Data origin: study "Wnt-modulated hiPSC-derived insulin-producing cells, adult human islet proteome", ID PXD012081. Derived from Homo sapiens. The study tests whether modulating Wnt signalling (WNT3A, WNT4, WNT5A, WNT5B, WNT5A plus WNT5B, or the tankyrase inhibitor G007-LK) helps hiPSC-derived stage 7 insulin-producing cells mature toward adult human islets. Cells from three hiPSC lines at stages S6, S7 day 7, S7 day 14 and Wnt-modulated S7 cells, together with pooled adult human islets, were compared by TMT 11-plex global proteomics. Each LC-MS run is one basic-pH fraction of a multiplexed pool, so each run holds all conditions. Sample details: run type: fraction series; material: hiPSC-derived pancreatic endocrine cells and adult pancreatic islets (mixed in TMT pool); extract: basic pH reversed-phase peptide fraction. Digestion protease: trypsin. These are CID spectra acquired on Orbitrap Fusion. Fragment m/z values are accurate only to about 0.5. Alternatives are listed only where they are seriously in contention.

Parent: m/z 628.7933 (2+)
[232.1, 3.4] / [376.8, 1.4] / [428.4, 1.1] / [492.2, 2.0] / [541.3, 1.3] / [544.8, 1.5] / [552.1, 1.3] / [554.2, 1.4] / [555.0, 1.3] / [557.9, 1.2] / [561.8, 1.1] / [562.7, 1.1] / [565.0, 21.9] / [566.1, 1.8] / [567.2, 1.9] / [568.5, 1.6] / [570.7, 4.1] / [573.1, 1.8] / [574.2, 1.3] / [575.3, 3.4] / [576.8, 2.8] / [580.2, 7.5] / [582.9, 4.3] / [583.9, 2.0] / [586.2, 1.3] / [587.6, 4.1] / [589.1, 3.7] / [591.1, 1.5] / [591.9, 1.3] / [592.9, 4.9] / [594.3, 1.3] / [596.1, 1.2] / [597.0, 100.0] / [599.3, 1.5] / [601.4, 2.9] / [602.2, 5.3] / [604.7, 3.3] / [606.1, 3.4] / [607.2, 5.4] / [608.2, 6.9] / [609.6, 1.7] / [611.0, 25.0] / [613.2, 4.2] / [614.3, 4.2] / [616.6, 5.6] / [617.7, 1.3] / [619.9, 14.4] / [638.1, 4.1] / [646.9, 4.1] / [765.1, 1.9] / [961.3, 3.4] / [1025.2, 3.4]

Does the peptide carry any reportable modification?
Yes, this peptide carries a TMT 6/10/11-plex tag on the N-terminus, oxidation on M1 and oxidation on M4.

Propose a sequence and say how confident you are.
[+229.1629]-M[+15.9949]DTM[+15.9949]IGDGR (90%)

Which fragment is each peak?
mz,ion
232.1,y2
565.0,a3
575.3,b3-H2O
619.9,precursor-H2O^2
1025.2,b7

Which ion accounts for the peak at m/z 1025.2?
m/z 1025.2 is labelled b7, which refers to the first 7 residues (MDTMIGD), charge 1+.

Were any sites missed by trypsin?
None were missed.

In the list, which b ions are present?
b7.

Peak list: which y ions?
y2.